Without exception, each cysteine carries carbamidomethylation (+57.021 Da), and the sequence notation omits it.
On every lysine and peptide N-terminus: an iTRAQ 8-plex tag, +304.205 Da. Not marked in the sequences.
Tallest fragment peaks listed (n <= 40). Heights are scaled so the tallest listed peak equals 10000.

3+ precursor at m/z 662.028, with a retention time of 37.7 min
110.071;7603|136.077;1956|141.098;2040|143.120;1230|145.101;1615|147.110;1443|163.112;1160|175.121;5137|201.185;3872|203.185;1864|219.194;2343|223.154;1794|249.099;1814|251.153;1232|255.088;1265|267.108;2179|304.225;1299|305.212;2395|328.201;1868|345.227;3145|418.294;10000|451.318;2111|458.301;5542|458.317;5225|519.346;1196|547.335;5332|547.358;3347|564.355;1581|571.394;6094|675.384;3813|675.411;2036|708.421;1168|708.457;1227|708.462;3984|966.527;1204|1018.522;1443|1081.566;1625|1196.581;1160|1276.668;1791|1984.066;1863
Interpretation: LEQLDDEEHILGIR, near certain, 99%
Molecular formula: C79[13C]7H142N23[15N]O29 | Theoretical neutral mass: 1983.0580 Da | Neutral mass: 1983.062 Da | Residues the ladder does not order: G12-I13
Peak assignments:
110.071;7603 [imm. H]|136.077;1956 [unknown]|141.098;2040 [unknown]|143.120;1230 [unknown]|145.101;1615 [unknown]|147.110;1443 [unknown]|163.112;1160 [unknown]|175.121;5137 [y1]|201.185;3872 [unknown]|203.185;1864 [unknown]|219.194;2343 [unknown]|223.154;1794 [unknown]|249.099;1814 [EH-H2O internal]|251.153;1232 [unknown]|255.088;1265 [unknown]|267.108;2179 [EH internal]|304.225;1299 [unknown]|305.212;2395 [tag ion]|328.201;1868 [y3-NH3]|345.227;3145 [y3]|418.294;10000 [b1]|451.318;2111 [unknown]|458.301;5542 [y4]|458.317;5225 [unknown]|519.346;1196 [a2]|547.335;5332 [b2]|547.358;3347 [unknown]|564.355;1581 [unknown]|571.394;6094 [y5]|675.384;3813 [unknown]|675.411;2036 [b3]|708.421;1168 [unknown]|708.457;1227 [y6]|708.462;3984 [unknown]|966.527;1204 [y8]|1018.522;1443 [b6]|1081.566;1625 [y9]|1196.581;1160 [y10]|1276.668;1791 [unknown]|1984.066;1863 [precursor]

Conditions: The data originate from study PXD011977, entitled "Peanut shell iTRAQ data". The sample was prepared from Arachis hypogaea. Experimental condition: run type: fraction series; material: shell; extract: high-pH reversed-phase peptide fraction; itraq channels: mixed treatment conditions. The digesting enzyme was trypsin. The measurements were made on TripleTOF 5600.